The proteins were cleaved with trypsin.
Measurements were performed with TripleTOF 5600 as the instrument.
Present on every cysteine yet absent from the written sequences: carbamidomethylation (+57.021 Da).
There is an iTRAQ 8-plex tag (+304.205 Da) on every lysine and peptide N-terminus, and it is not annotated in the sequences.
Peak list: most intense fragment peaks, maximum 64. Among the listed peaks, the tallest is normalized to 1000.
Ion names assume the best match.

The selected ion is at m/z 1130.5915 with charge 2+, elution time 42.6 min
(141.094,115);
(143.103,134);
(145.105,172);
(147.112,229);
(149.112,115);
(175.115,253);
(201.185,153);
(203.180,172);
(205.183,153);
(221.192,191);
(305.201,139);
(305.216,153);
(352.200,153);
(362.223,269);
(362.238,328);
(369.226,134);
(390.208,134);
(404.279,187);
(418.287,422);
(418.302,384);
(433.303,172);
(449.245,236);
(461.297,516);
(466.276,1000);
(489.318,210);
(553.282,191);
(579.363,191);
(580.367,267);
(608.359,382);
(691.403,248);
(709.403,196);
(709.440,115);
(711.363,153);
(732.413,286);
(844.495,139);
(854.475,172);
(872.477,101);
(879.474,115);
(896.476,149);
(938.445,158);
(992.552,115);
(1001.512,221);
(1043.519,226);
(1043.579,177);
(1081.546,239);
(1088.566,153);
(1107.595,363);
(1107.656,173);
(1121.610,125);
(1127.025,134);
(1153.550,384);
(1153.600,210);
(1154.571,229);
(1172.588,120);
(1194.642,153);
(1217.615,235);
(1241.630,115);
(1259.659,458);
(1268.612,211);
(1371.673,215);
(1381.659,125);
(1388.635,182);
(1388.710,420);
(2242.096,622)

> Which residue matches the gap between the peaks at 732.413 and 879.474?
Subtraction gives 147.061, which matches the residue mass of phenylalanine (F) (147.068).

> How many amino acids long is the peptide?
17 amino acid residues.

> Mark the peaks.
418.30 b1, 1153.55 y10, 1107.60 b7, 732.41 b4, 175.12 y1, 553.28 y4, 1194.64 b8, 390.21 y3, 1381.66 y12, 879.47 b5, 992.55 b6

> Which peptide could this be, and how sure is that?
LAQDFLDSQNLSAYNTR 99%

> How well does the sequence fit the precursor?
Error in ppm: +10.9 (calculated m/z 1130.5792).

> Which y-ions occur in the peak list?
y1, y3, y4, y10 and y12.